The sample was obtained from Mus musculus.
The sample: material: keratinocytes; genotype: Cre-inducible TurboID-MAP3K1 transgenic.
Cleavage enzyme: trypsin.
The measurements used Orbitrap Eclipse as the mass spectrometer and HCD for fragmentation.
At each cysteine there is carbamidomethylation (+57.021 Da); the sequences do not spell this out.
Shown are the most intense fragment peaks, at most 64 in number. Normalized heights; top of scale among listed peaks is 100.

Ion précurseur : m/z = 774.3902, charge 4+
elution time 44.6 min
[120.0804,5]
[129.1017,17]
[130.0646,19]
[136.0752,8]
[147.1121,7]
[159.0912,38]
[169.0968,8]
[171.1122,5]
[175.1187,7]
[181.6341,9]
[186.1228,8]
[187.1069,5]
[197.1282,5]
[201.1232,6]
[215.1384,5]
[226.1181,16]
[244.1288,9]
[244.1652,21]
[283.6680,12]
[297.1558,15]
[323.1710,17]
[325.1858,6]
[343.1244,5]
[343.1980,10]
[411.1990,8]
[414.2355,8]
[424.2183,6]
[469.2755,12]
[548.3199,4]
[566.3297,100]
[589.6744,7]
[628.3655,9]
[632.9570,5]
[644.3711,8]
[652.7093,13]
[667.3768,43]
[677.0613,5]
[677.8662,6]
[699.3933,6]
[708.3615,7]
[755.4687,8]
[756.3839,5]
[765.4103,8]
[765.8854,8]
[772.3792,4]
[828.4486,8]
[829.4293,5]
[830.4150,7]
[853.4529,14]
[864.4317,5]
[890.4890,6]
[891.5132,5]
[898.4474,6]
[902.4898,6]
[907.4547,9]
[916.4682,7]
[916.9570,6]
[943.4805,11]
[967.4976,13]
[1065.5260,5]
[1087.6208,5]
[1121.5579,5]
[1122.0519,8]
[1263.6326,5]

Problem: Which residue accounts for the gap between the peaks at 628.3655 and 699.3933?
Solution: A difference of 71.0278 is observed; it matches alanine (A), residue mass 71.0371.

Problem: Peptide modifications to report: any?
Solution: No modifications to list.

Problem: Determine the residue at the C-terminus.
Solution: The residue is lysine (K).

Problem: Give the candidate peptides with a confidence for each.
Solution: DKVATLAEGKEWSLESSPAQNWTPPQPK
Conf.: high

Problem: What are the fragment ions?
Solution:
566.3297,y5
667.3768,y6
159.0912,imm. W
244.1652,y2
323.1710,internal PPQ
129.1017,y1-H2O
226.1181,b2-H2O
297.1558,internal PAQ
853.4529,y7
967.4976,y8
469.2755,y4
283.6680,y5++
343.1980,b3
628.3655,b6
244.1288,b2
907.4547,b17-H2O++
411.1990,internal PAQN
1122.0519,b21++ iso1
828.4486,b8
414.2355,b4
186.1228,internal GK
169.0968,internal PA
147.1121,y1
916.4682,b17++
708.3615,b13++
424.2183,internal TPPQ
325.1858,b3-H2O
201.1232,internal SL
699.3933,b7
829.4293,b15++
756.3839,y20+++
171.1122,internal VA
1121.5579,b21++
864.4317,b16-NH3++
197.1282,internal TL-H2O
1263.6326,y11
215.1384,internal TL